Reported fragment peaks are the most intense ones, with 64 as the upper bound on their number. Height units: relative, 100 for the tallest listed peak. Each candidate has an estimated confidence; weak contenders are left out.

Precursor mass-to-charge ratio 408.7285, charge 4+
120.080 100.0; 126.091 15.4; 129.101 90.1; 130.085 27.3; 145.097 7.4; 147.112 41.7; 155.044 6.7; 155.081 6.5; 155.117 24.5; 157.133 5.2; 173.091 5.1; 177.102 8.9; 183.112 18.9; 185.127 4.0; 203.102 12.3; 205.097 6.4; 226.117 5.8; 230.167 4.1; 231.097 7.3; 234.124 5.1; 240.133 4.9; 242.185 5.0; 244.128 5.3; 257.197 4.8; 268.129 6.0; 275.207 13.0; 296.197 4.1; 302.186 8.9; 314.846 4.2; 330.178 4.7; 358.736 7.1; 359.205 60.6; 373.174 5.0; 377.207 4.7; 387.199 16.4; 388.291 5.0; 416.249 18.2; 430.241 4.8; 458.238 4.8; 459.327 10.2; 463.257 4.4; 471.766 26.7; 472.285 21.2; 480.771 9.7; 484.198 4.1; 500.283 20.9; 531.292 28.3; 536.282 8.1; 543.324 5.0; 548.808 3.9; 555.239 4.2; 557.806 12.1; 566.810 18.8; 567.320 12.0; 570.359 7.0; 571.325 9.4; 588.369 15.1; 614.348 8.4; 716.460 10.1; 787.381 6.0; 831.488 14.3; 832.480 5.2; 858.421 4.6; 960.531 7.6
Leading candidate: GFS(-18.01)LLATEDKEALKK
Match confidence: low
Close rivals: GFSLLAT(-18.01)EDKEALKK [very low]
Precursor neutral mass: 1630.885 Da
Labelled peaks under the best match: immonium F = 120.080 | y1-H2O = 129.101 | y1-NH3 = 130.085 | int AT-CO = 145.097 | y1 = 147.112 | int AT-H2O = 155.081 | int S(-18.01)L-CO = 155.117 | int LA-CO = 157.133 | int AT = 173.091 | a2 = 177.102 | int S(-18.01)L = 183.112 | int LA = 185.127 | int TE-CO = 203.102 | b2 = 205.097 | y4++ = 230.167 | int TE = 231.097 | int LK = 242.185 | int DK = 244.128 | y2-H2O = 257.197 | y2 = 275.207 | int S(-18.01)LL = 296.197 | int FS(-18.01)L = 330.178 | y6++ = 358.736 | a4 = 359.205 | b4 = 387.199 | y3 = 388.291 | y7++ = 416.249 | y4 = 459.327 | y8-H2O++ = 471.766 | y8++ = 480.771 | b5 = 500.283 | y9++ = 531.292 | a6 = 543.324 | y10-H2O++ = 557.806 | y10++ = 566.810 | y5-H2O = 570.359 | b6 = 571.325 | y5 = 588.369 | y11-H2O++ = 614.348 | y6 = 716.460 | y7 = 831.488 | y8 = 960.531

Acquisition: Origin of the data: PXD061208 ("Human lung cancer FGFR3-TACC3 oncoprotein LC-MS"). The specimen is from Homo sapiens. Sample details: strain: A549; material: cell lysate immunoprecipitate; extract: anti-FLAG immunoprecipitation. Peptides were produced with trypsin as the protease. Instrument = Orbitrap Exploris 480; fragmentation = HCD.